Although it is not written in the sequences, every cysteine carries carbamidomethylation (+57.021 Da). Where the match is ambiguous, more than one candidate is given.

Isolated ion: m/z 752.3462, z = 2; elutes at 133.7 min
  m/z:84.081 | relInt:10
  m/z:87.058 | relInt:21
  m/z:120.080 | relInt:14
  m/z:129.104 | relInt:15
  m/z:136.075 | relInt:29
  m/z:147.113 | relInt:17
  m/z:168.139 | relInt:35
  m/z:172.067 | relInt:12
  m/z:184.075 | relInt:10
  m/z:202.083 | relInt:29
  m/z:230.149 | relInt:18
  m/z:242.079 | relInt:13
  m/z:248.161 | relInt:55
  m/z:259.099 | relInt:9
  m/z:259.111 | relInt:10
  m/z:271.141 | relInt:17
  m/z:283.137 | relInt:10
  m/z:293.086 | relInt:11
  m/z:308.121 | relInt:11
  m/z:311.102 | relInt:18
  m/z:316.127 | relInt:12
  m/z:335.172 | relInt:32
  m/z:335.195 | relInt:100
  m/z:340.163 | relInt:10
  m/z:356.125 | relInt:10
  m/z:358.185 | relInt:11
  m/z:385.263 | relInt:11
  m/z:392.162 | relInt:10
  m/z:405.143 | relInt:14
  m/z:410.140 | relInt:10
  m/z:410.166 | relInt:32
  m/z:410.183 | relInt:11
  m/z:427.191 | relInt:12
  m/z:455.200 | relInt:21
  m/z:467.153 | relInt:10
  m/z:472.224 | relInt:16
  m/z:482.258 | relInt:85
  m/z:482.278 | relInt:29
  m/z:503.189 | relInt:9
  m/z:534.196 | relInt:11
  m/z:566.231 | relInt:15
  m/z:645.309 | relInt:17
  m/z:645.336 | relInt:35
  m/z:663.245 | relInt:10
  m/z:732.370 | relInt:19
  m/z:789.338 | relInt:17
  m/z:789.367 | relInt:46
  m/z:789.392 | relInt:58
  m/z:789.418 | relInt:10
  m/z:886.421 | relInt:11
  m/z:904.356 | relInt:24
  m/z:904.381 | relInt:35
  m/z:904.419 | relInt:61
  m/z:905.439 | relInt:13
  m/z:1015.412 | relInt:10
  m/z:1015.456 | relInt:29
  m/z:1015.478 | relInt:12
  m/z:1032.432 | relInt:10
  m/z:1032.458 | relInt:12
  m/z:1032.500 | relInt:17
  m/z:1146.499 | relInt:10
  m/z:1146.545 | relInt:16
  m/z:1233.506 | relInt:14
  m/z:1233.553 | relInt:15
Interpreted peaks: imm(K-NH3) (84.08), imm(N) (87.06), imm(F) (120.08), a2 (129.10), imm(Y) (136.08), y1 (147.11), internal-NS-H2O (184.08), internal-NS (202.08), y2-H2O (230.15), y2 (248.16), internal-GNS (259.11), b3 (271.14), internal-GSY (308.12), internal-NSN (316.13), y3 (335.20), b4-H2O (340.16), b4 (358.19), b5-NH3 (455.20), b5 (472.22), y4 (482.26), y5 (645.34), y6 (732.37), y7 (789.37), y8-H2O (886.42), y8 (904.42), y9-NH3 (1015.46), y9 (1032.46), y10 (1146.50), y11 (1233.55)
Match: VGNSNQDGSYFSTK 99%
Mods: none
Theoretical neutral mass: 1502.6638 Da
Error: +9.4 ppm
Cleavages seen: 11 of 13
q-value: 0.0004
Observed mass: 1502.678 Da
Order not shown by the fragments: V1-N3

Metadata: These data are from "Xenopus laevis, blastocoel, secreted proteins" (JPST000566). The sample was prepared from Xenopus laevis. Digest: trypsin.